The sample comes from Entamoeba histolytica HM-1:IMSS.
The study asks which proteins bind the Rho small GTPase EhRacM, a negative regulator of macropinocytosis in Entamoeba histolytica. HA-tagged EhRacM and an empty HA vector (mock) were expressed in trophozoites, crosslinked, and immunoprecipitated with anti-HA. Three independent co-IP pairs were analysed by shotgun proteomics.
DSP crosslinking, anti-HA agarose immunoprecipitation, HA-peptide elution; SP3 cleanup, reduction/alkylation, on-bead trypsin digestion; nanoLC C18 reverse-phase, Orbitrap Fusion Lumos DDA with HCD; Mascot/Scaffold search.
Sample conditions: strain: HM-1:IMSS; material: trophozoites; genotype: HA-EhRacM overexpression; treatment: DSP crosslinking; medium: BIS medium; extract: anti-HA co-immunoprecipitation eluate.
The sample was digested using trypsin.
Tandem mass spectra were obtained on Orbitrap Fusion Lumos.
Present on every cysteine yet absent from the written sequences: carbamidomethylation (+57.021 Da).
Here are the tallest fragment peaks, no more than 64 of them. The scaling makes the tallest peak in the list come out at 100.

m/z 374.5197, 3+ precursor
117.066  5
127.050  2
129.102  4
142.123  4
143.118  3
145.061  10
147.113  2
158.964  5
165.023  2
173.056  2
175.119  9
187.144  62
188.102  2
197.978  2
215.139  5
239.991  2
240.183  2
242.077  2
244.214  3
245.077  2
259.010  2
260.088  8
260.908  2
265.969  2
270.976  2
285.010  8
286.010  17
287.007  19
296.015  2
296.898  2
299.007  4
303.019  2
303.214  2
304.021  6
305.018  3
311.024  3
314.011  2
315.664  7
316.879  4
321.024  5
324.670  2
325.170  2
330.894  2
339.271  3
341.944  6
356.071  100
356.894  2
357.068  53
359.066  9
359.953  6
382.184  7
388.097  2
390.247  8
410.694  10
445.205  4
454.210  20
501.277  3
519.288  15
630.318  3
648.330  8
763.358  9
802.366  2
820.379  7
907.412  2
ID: TISGDEESKR, 0.99
Molecular formula: C44H76N14O20
Mass error: +1.1 ppm
Share of listed intensity explained: 38%
Cleavages seen: 8 of 9
Measured neutral mass: 1120.537 Da
Order not shown by the fragments: T1-I2
Assigned peaks: {"175.119": "y1", "303.214": "y2", "390.247": "y3", "519.288": "y4", "648.330": "y5", "324.670": "y5^2", "763.358": "y6", "382.184": "y6^2", "820.379": "y7", "410.694": "y7^2", "907.412": "y8", "454.210": "y8^2", "215.139": "b2", "501.277": "y4-H2O", "630.318": "y5-H2O", "315.664": "y5-H2O^2", "802.366": "y7-H2O", "445.205": "y8-H2O^2", "187.144": "a2", "242.077": "int SGD-H2O", "260.088": "int SGD"}